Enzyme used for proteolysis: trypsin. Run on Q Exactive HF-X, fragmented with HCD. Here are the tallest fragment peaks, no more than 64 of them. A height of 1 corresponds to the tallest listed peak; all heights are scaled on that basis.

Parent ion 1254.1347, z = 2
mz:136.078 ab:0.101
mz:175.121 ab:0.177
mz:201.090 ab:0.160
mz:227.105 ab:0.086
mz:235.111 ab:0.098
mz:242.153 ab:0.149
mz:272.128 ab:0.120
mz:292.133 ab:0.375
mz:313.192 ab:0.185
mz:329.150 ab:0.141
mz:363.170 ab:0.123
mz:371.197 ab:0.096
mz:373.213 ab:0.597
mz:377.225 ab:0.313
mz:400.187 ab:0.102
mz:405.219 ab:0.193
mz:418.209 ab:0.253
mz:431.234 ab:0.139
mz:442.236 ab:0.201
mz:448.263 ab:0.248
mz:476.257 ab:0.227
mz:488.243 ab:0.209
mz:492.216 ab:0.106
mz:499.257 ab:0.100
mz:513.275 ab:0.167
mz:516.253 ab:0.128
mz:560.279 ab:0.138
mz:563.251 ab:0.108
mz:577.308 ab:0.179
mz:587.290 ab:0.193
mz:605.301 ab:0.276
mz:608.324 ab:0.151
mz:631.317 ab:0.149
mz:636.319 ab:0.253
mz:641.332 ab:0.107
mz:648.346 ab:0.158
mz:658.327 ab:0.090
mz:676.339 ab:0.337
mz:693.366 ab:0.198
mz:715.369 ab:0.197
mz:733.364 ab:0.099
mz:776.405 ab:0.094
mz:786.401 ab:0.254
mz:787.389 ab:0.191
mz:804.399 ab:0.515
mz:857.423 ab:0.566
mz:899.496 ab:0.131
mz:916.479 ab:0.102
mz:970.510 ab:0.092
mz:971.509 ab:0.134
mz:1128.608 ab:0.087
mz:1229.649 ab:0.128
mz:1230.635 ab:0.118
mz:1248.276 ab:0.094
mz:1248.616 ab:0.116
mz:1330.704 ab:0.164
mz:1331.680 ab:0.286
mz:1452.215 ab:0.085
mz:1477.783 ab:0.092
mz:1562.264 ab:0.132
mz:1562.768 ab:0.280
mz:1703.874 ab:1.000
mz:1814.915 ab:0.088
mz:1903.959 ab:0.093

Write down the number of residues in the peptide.
Peptide length = 23 residues.

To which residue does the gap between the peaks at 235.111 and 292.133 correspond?
The gap is 57.022, which matches glycine (G), residue mass 57.021.

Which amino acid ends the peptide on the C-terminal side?
K, that is, lysine.

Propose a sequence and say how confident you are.
YAGLAEAQPEFTTTQLANLDPEK
Reliability: firm, 99%

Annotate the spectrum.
{"imm. Y": 136.078, "int AE": 201.090, "int PE": 227.105, "b2": 235.111, "int QL": 242.153, "int AEA": 272.128, "b3": 292.133, "int QLA": 313.192, "int EAQ": 329.150, "int GLAE": 371.197, "y3": 373.213, "a4": 377.225, "int AEAQ": 400.187, "b4": 405.219, "a5": 448.263, "b5": 476.257, "y4": 488.243, "a6": 577.308, "b6-H2O": 587.290, "b6": 605.301, "a7": 648.346, "b7-H2O": 658.327, "b7": 676.339, "y6": 715.369, "a8": 776.405, "b8": 804.399, "y8": 899.496, "y10": 1128.608, "y11": 1229.649, "y12": 1330.704, "y13": 1477.783, "y15": 1703.874, "y16-NH3": 1814.915}
Another precursor seems to contribute: AVQEAHPDVDIYTGSLDDGLDKNGYIIPGLGDAGDR (3+, m/z 1252.95): y1 175.121, y4 418.209, b5 499.257, b6 636.319, y9 857.423, y10 970.510